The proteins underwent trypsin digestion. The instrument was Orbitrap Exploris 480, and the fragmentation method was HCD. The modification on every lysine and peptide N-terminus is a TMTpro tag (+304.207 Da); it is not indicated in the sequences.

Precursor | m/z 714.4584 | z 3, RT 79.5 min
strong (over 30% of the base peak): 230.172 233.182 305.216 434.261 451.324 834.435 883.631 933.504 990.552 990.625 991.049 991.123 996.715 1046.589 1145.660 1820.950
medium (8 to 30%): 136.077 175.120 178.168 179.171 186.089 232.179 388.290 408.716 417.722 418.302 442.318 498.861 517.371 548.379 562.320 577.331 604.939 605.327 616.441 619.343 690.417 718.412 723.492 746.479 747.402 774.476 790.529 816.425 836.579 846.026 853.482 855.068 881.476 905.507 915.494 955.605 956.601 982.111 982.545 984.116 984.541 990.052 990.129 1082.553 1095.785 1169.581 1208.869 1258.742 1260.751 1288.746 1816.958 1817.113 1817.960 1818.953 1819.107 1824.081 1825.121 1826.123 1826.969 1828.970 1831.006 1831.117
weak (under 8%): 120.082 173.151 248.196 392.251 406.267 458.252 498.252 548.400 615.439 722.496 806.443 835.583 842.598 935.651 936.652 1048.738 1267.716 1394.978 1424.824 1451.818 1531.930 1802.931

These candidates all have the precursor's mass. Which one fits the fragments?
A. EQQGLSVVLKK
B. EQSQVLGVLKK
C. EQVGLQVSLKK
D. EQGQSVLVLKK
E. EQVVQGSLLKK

(D)
Ion matches (b and y): 16 for A, 14 for B, 12 for C, 21 for D and 11 for E.

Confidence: confident, 99%
Ion assignments: 305.216 tag ion, 406.267 a1, 434.261 b1, 442.318 y2++, 451.324 y1, 498.861 y3++, 548.400 y4++, 562.320 b2, 604.939 y5++, 619.343 b3, 747.402 b4, 790.529 y9++, 806.443 a5, 816.425 b5-H2O, 834.435 b5, 846.026 b10++, 883.631 y2, 905.507 a6, 915.494 b6-H2O, 933.504 b6, 996.715 y3, 1046.589 b7, 1095.785 y4, 1145.660 b8, 1208.869 y5, 1258.742 b9, 1394.978 y7